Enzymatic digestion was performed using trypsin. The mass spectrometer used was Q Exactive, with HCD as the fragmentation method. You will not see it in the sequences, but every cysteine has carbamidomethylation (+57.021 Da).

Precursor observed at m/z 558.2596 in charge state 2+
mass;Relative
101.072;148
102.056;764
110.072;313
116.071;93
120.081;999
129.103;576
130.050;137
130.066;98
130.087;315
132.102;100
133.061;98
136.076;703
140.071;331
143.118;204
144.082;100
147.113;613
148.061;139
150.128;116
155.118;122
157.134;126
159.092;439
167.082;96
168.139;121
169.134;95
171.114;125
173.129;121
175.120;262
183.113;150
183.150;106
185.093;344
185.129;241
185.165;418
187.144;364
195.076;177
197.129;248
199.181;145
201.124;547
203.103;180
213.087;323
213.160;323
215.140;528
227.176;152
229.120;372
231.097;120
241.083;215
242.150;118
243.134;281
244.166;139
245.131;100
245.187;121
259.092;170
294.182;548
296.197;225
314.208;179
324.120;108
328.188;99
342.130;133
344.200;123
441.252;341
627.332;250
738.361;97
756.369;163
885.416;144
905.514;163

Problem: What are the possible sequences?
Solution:
1. ETEEWFFK | 99%

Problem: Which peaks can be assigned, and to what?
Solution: y1+ at 147.113 | y2+ at 294.182 | y3+ at 441.252 | y4+ at 627.332 | y5+ at 756.369 | y6+ at 885.416 | b2+ at 231.097 | y1-H2O+ at 129.103 | y1-NH3+ at 130.087 | y5-H2O+ at 738.361 | b2-H2O+ at 213.087 | b3-H2O+ at 342.130 | a1+ at 102.056 | a2+ at 203.103 | Imm-F at 120.081 | Imm-W at 159.092

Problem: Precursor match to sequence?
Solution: Calculation gives m/z 558.2558, hence an error of +6.7 ppm.

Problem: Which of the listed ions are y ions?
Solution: y1, y2, y3, y4, y5 and y6.